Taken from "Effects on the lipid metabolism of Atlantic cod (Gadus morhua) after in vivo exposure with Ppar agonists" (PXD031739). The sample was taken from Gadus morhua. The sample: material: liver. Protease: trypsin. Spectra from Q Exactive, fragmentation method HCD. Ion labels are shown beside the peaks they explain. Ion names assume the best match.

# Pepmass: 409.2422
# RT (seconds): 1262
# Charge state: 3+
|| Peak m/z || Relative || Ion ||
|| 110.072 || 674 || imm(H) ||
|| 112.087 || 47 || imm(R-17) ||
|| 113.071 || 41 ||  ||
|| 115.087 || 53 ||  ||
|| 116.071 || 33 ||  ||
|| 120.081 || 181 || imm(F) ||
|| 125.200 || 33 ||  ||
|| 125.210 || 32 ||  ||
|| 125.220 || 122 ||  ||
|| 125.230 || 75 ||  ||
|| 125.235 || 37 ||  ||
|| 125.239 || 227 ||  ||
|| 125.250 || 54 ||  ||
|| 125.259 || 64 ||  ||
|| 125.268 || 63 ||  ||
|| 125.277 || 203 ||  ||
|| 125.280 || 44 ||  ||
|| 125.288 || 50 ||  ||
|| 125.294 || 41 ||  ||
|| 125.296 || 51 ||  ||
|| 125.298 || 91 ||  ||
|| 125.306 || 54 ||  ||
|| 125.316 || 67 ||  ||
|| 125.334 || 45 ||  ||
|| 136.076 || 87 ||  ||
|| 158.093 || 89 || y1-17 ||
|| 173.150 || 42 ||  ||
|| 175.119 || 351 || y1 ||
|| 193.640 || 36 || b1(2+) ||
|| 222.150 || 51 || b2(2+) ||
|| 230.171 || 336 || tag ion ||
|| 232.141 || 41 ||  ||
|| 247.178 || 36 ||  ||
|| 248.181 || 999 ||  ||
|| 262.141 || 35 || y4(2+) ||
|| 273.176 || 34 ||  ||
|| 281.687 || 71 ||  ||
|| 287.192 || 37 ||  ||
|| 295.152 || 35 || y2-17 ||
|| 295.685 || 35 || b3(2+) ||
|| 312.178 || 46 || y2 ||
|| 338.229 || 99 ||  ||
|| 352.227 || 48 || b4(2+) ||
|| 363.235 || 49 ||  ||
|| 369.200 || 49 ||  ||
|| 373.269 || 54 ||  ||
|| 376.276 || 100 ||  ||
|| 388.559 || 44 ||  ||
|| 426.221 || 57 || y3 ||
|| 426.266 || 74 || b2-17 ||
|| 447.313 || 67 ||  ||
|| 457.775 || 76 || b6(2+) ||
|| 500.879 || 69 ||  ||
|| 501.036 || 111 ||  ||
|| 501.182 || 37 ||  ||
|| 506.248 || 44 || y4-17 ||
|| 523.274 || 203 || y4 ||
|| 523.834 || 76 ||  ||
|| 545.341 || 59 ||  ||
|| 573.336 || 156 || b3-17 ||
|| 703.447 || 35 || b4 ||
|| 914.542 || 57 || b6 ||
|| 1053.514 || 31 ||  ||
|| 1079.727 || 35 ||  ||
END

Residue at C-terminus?
Arginine, i.e. R.

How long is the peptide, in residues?
Length: 8 residues.

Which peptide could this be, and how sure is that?
(+229.16)-RGFIPNHR (prob. 0.99)

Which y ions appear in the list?
y1, y2, y3 and y4.

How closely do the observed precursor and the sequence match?
The deviation from the calculated m/z of 409.2420 is +0.4 ppm.

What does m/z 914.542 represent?
m/z 914.542 corresponds to b6, i.e. the first 6 residues (RGFIPN), charge 1+.

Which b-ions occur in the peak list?
b1, b2, b3, b4 and b6.